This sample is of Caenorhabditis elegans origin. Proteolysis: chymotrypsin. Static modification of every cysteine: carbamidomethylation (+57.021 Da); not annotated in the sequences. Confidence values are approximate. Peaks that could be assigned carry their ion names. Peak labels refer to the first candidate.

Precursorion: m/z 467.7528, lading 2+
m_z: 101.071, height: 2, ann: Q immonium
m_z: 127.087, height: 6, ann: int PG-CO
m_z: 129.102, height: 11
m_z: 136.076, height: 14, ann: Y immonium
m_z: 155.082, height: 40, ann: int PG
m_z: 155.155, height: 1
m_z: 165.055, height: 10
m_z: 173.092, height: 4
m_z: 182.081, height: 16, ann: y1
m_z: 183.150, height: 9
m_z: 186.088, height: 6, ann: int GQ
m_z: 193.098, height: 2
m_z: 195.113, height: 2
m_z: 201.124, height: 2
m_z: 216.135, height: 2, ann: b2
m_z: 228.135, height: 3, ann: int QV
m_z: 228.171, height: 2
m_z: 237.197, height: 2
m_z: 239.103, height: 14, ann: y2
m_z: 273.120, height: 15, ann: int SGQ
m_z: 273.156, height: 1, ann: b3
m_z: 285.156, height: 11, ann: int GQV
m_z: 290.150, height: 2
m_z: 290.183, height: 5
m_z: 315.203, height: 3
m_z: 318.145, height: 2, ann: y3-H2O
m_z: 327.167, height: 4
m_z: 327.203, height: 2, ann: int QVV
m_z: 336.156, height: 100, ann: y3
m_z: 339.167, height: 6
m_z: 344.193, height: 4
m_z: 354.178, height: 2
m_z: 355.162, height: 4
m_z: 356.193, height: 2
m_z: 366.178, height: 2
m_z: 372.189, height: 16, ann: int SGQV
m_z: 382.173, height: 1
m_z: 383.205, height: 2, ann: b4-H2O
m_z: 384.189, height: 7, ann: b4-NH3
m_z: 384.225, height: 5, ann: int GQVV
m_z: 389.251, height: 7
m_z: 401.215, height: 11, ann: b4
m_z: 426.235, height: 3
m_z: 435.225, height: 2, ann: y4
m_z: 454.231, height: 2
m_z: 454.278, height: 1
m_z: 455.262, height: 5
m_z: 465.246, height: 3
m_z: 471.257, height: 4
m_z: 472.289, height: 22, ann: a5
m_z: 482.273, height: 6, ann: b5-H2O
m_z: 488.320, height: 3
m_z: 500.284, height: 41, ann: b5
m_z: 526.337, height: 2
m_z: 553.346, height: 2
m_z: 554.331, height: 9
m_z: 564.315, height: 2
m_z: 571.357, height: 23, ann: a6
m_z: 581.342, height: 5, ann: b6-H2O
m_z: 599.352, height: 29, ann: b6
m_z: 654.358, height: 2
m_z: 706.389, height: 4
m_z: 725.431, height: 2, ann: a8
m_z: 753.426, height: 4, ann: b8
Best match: KSGQVVPGY (99%)
Modifications: none
Elemental formula: C42H67N11O13
Calculated mass: 933.4920 Da
Error: -1.0 ppm
Share of listed intensity explained: 76%
Backbone bonds with an ion: 7 of 8
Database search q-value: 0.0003
Taxon: Caenorhabditis elegans
Observed mass: 933.491 Da